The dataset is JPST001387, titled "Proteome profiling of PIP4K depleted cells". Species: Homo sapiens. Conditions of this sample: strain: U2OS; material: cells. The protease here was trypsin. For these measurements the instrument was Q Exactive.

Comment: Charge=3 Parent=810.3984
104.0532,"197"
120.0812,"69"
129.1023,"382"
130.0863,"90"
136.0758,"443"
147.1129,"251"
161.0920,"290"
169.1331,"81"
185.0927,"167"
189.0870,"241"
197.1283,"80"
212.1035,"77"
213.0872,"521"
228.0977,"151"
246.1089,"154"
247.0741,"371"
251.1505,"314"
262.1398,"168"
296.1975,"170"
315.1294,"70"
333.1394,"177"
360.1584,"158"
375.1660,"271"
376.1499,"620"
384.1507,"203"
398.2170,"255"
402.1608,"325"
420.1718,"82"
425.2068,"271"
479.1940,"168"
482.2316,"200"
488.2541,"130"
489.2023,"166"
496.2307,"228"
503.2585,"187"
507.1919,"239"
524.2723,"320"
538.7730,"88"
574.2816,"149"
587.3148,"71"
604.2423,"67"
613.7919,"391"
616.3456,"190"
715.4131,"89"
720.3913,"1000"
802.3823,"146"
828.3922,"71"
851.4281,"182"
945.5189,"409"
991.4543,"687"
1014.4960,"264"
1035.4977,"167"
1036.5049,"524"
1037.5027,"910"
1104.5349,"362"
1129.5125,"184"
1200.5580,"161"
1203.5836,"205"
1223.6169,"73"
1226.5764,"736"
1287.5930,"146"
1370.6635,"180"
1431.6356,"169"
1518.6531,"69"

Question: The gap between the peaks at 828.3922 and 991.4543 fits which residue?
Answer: It works out to 163.0621, which fits tyrosine (Y) (residue mass 163.0633).

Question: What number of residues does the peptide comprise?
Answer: Residue count: 20.

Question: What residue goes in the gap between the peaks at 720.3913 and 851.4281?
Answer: The observed gap, 131.0368, agrees with the residue mass of methionine (M), 131.0405.

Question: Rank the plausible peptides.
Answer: {"MDLEKPNYIVPDYMPVVYDK": "99%"}

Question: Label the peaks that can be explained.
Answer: 147.1129 (y1), 262.1398 (y2), 425.2068 (y3), 524.2723 (y4), 720.3913 (y6), 851.4281 (y7), 1014.4960 (y8), 1129.5125 (y9), 1226.5764 (y10), 613.7919 (y10²⁺), 247.0741 (b2), 360.1584 (b3), 489.2023 (b4), 828.3922 (b7), 991.4543 (b8), 496.2307 (b8²⁺), 1104.5349 (b9), 129.1023 (y1-H2O), 130.0863 (y1-NH3), 169.1331 (internal VP-CO), 185.0927 (internal PD-CO), 197.1283 (internal VP), 212.1035 (internal PN), 213.0872 (internal PD), 296.1975 (internal PVV), 375.1660 (internal PNY), 376.1499 (internal PDY), 503.2585 (internal KPNY), 507.1919 (internal PDYM), 587.3148 (internal PNYIV), 604.2423 (internal PDYMP), 104.0532 (imm M), 136.0758 (imm Y)

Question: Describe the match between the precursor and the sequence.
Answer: Calculated m/z 810.3971 implies an error of +1.6 ppm.